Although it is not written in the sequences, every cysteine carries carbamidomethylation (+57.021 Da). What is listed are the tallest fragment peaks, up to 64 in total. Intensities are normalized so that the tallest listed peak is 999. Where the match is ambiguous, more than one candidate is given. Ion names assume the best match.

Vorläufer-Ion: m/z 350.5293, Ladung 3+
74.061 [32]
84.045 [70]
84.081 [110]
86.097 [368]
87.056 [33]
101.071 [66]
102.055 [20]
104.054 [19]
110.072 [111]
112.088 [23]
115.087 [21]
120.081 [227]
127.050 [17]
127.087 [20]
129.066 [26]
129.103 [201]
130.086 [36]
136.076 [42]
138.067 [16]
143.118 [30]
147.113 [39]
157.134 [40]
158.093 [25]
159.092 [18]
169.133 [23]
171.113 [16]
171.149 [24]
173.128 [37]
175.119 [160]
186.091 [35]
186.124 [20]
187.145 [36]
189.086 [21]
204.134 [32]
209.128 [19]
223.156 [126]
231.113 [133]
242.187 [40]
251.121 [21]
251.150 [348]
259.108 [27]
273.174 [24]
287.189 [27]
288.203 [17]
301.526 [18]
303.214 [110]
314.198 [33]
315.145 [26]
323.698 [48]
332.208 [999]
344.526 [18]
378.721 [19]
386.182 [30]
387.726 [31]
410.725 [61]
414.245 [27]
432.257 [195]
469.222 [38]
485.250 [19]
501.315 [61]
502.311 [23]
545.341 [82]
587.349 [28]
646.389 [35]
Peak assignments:
y_1 +R: 175.12
y_2 +K: 303.21
y_3 +E: 432.26
y_4 +I: 545.34
y_4^2: 273.17
y_5 +T: 646.39
y_5^2: 323.70
y_7^2 +GA: 387.73
y_1-17: 158.09
y_3-18: 414.25
y_7-18^2: 378.72
b_2-17: 259.11
b_3-18: 315.15
b_4-18: 386.18
a_1: 101.07
prec-18^3: 344.53
immonium T: 74.06
immonium E-18: 84.05
immonium K-17: 84.08
immonium L/I: 86.10
immonium E: 102.06
immonium R-17: 112.09
immonium F: 120.08
Top hit: QFGATIEKR
Estimated probability: 0.99
Molecular formula: C46H76N14O14; Calculated monoisotopic mass: 1048.5665 Da; Precursor mass error: -0.4 ppm; Intensity explained: 38%; Backbone bonds with an ion: 6 of 8; Protein: UDP-N-acetylglucosamine 1-carboxyvinyltransferase (murA, A0ABY6I958); Protein positions: 140-148; Organism: Streptomyces peucetius; Precursor neutral mass: 1048.566 Da; Order not shown by the fragments: Q1-F2, G3-A4

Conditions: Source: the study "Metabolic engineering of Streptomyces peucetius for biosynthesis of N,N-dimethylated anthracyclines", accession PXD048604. Sample origin: Streptomyces peucetius subsp. caesius. The digestion used trypsin. Precursors were fragmented using HCD; instrument: Q Exactive HF.